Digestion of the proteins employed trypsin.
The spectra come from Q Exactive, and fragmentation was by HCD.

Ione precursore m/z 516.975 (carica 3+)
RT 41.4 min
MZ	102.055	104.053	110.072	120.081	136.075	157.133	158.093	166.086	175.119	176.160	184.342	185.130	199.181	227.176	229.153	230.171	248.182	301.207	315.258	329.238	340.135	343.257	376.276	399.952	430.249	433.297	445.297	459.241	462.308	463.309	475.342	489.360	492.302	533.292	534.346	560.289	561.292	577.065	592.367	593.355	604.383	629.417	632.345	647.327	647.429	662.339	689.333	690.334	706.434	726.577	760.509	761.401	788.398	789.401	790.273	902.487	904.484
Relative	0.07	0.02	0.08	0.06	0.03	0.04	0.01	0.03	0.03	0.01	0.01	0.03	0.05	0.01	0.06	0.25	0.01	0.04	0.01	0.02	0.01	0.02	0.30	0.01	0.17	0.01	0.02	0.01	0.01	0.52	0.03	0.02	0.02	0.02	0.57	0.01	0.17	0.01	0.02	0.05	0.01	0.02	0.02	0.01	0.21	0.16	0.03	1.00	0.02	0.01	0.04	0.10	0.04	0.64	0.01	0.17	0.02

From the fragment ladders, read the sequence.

The precursor at m/z 516.975 with charge 3+ has a neutral mass of 1547.903 Da.

y series, reading in from the C-terminus, initial value water plus a proton (19.018):
y1 376.276: +357.258 = K(+229.16)
y2 463.309: +87.033 = S
y3 534.346: +71.037 = A
y4 647.429: +113.083 = L/I
y5 760.509: +113.080 = L/I
The gap from the last y ion to the whole peptide (MH+) is 788.40, which corresponds to a gap, not read here

From the N-terminus, the b series, with one proton (1.007) as its origin:
b1 301.207: +300.200 = A with the terminal +229.16
b2 430.249: +129.042 = E
b3 561.292: +131.043 = M
b4 690.334: +129.042 = E
b5 789.401: +99.067 = V
b6 902.487: +113.086 = L/I

It matches [+229.1629]-AEMEVLLASK[+229.1629], which is 1547.900 Da by calculation. The masses do not tell L from I, so that choice is not read from the ladders.

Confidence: very strong, 99%
Identified fragments: {"102.055": "immonium E", "104.053": "immonium M", "157.133": "int LA-CO", "185.130": "int LA", "199.181": "int LL-CO", "227.176": "int LL", "230.171": "intact tag", "301.207": "b1", "376.276": "y1", "430.249": "b2", "445.297": "y2-H2O", "463.309": "y2", "533.292": "a3", "534.346": "y3", "561.292": "b3", "629.417": "y4-H2O", "647.429": "y4", "662.339": "a4", "690.334": "b4", "760.509": "y5", "789.401": "b5", "902.487": "b6"}